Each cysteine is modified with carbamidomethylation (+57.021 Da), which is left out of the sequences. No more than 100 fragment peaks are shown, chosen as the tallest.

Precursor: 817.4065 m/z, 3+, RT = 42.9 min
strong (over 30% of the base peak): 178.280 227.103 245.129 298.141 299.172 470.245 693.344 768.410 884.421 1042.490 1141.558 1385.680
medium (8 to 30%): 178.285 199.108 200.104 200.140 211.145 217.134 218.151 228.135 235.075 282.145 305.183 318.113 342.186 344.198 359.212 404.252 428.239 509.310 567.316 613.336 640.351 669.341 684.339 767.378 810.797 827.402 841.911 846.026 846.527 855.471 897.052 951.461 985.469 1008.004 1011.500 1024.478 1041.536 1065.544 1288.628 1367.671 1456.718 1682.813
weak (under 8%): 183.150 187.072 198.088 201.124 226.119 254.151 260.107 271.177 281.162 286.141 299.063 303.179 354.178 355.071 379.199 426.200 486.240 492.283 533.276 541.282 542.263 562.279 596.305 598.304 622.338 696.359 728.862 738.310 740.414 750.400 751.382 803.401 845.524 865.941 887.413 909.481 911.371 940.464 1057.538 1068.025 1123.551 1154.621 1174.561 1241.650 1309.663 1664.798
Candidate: QAVPLM(ox)NPESP(ox)IVGTGMEYVSAK [likely]; or QAVPLMNP(ox)ESP(ox)IVGTGMEYVSAK [unlikely]
Same sequence; the site is what is uncertain.
Assigned peaks, assuming the first: 218.151 y(2), 305.183 y(3), 404.252 y(4), 567.316 y(5), 696.359 y(6), 827.402 y(7), 884.421 y(8), 985.469 y(9), 1042.490 y(10), 1141.558 y(11), 200.104 b(2), 299.172 b(3), 509.310 b(5), 200.140 y(2)-H2O, 201.124 y(2)-NH3, 1024.478 y(10)-H2O, 1123.551 y(11)-H2O, 562.279 y(11)-H2O++, 281.162 b(3)-H2O, 282.145 b(3)-NH3, 379.199 b(4)-NH3, 492.283 b(5)-NH3, 271.177 a(3), 318.113 int GME

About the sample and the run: Sample conditions: organism: Bacillus subtilis; material: purified RNA polymerase complex; genotype: RNAP from helD and rpoE (delta) deletion strain; treatment: delta and HelD added; extract: SEC-enriched crosslinked peptides; fraction: SEC fraction 5. Digest: trypsin. Instrument of acquisition: Orbitrap Fusion Lumos.